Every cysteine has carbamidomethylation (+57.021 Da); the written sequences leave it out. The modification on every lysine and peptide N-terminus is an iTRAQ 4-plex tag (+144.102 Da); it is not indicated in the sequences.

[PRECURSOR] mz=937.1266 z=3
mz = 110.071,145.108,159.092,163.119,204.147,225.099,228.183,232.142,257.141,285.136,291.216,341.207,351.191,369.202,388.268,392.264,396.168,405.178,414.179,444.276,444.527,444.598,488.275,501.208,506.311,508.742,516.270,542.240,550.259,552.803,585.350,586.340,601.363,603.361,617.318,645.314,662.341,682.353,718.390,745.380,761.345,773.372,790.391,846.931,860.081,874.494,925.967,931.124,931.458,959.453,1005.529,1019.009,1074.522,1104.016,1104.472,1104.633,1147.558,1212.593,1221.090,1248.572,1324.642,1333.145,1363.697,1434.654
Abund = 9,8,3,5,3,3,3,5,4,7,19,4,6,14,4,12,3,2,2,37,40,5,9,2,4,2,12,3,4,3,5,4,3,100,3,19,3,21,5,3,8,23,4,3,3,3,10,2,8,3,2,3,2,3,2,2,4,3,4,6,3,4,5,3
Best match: SHFEQWGTLTDCVVMRDPNTK, almost certain
Modified residues: only the fixed ones
Elemental formula: C116[13C]6H189N33[15N]2O37S2
Calculated mass: 2808.3567 Da
Matched intensity: 74%
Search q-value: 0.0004
Neutral mass: 2808.358 Da
Matched peaks: 110.071 (immonium H), 145.108 (intact tag), 159.092 (immonium W), 204.147 (a1), 232.142 (b1), 257.141 (internal-HF-CO), 285.136 (internal-HF), 291.216 (y1), 341.207 (a2), 351.191 (b2-H2O), 369.202 (b2), 392.264 (y2), 396.168 (internal-HFE-H2O), 405.178 (internal-FEQ), 414.179 (internal-HFE), 488.275 (a3), 501.208 (internal-EQWG), 506.311 (y3), 508.742 (b7++), 516.270 (b3), 542.240 (internal-HFEQ), 550.259 (b8-H2O++), 552.803 (y8++), 585.350 (y4-H2O), 603.361 (y4), 617.318 (a4), 645.314 (b4), 682.353 (y10++), 718.390 (y5), 745.380 (a5), 773.372 (b5), 790.391 (y12++), 846.931 (y13++), 860.081 (y20+++), 874.494 (y6), 925.967 (y15++), 931.124 (parent-H2O+++), 931.458 (parent-NH3+++), 959.453 (b6), 1005.529 (y7), 1019.009 (y16++), 1074.522 (y17-NH3++), 1104.016 (b17++), 1147.558 (y18++), 1212.593 (b9-H2O), 1221.090 (y19++), 1363.697 (y10)

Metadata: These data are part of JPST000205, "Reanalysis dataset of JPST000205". Species of origin: Homo sapiens. Recorded for this sample: strain: HCT116; material: cells; health: colorectal cancer; itraq mix: metastatic clone (116, 117) vs non-metastatic parent clone (114, 115). The peptides result from digestion with trypsin. The instrument was LTQ Orbitrap Velos.